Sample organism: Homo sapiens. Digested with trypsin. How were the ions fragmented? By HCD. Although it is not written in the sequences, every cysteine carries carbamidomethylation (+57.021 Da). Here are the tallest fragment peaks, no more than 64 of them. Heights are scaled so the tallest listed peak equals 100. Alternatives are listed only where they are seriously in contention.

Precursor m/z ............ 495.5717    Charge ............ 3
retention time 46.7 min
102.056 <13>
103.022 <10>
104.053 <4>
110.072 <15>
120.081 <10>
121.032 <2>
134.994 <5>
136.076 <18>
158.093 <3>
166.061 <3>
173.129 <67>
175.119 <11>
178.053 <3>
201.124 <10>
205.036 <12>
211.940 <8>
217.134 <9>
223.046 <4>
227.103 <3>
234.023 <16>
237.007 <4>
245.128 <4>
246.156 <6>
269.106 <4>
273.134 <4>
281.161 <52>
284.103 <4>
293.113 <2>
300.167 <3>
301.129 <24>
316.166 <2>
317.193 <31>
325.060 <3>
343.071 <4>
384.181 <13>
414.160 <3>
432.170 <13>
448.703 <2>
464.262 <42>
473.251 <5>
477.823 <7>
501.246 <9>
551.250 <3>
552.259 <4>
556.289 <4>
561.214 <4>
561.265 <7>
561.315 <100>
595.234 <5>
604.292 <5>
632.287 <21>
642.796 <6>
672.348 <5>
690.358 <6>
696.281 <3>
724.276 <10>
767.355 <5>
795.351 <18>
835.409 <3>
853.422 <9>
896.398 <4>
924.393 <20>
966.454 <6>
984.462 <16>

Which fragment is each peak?
175.12 y1
246.16 y2
317.19 y3
464.26 y4
561.32 y5
281.16 y5^2+
690.36 y6
853.42 y7
984.46 y8
561.27 y9^2+
642.80 y10^2+
201.12 b2
501.25 b4
632.29 b5
795.35 b6
924.39 b7
158.09 y1-NH3
300.17 y3-NH3
672.35 y6-H2O
835.41 y7-H2O
966.45 y8-H2O
552.26 y9-H2O^2+
173.13 a2
473.25 a4
604.29 a5
767.36 a6
896.40 a7
217.13 internal-PF-CO
227.10 internal-EP
245.13 internal-PF
269.11 internal-HM
273.13 internal-YH-CO
293.11 internal-YE
301.13 internal-YH
316.17 internal-PFA
432.17 internal-YHM
561.21 internal-HMYE
595.23 internal-YHMY
102.06 imm. E
104.05 imm. M
110.07 imm. H
120.08 imm. F
136.08 imm. Y

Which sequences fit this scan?
SLYHMYEPFAAR 0.99

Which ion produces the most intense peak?
That peak, m/z 561.315, is y5: the last 5 residues (PFAAR), charge 1+.

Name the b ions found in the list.
b2, b4, b5, b6 and b7.

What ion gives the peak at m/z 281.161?
The signal at m/z 281.161 corresponds to y5^2+, namely the last 5 residues (PFAAR), charge 2+.